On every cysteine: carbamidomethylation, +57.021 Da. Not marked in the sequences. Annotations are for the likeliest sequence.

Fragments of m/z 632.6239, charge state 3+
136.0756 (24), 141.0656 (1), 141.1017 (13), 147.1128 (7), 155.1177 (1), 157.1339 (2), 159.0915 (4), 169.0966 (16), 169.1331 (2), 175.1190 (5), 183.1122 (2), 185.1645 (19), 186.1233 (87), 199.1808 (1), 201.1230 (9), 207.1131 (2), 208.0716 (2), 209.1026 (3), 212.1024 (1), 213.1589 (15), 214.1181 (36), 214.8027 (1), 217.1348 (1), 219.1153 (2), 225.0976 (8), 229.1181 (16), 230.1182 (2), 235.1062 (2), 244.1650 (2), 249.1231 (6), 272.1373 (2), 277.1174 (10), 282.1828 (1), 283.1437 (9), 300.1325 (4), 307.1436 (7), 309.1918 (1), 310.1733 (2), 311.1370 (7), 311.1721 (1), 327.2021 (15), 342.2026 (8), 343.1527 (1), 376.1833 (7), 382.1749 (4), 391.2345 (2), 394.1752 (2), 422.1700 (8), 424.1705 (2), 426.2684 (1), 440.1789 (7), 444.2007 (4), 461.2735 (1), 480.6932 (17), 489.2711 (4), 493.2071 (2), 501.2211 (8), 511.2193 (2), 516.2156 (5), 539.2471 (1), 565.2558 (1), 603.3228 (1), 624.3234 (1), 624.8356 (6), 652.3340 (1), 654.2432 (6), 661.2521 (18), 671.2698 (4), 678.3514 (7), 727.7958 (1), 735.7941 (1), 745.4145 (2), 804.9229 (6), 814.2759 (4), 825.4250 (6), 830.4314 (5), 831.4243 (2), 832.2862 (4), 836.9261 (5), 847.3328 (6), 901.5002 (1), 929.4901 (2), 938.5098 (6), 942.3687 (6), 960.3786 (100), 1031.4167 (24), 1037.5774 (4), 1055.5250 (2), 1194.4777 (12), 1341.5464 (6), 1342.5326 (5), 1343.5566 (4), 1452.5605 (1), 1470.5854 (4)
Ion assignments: 147.11: y1, 307.14: y2, 444.20: y3, 501.22: y4, 661.25: y5, 847.33: y6, 424.17: y6(2+), 960.38: y7, 480.69: y7(2+), 1031.42: y8, 516.22: y8(2+), 1194.48: y9, 1341.55: y10, 671.27: y10(2+), 1470.59: y11, 735.79: y11(2+), 214.12: b2, 327.20: b3, 426.27: b4, 309.19: b3-H2O, 310.17: b3-NH3, 186.12: a2, 185.16: int VL-CO, 201.12: int VE-CO, 207.11: int YA-CO, 213.16: int VL, 229.12: int VE, 235.11: int YA, 249.12: int EF-CO, 272.14: int P[+15.9949]W-CO, 277.12: int EF, 283.14: int FY-CO, 300.13: int P[+15.9949]W, 311.14: int FY, 342.20: int LVE, 376.18: int VEF, 382.17: int FYA, 422.17: int EFY-H2O, 440.18: int EFY, 489.27: int LVEF, 511.22: int EFYA, 539.25: int VEFY, 654.24: int P[+15.9949]WCGH, 814.28: int P[+15.9949]WCGHC, 136.08: immonium Y, 159.09: immonium W
Possible sequences:
* NVLVEFYAP[+15.9949]WCGHCK [80%]
* NVLVEFYAPW[+15.9949]CGHCK [10%]
Localization is not certain.
Protein match: Protein disulfide-isomerase (100121753, A0A7M7G6G1); Location: 386-400; Neutral mass: 1894.850 Da

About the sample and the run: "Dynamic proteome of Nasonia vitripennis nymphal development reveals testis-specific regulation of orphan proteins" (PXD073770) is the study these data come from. The sample under study is from Nasonia vitripennis. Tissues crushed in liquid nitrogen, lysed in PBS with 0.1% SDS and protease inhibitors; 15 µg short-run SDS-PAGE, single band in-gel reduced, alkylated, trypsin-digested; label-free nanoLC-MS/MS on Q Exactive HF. The sample was digested using trypsin. Recorded on Q Exactive HF.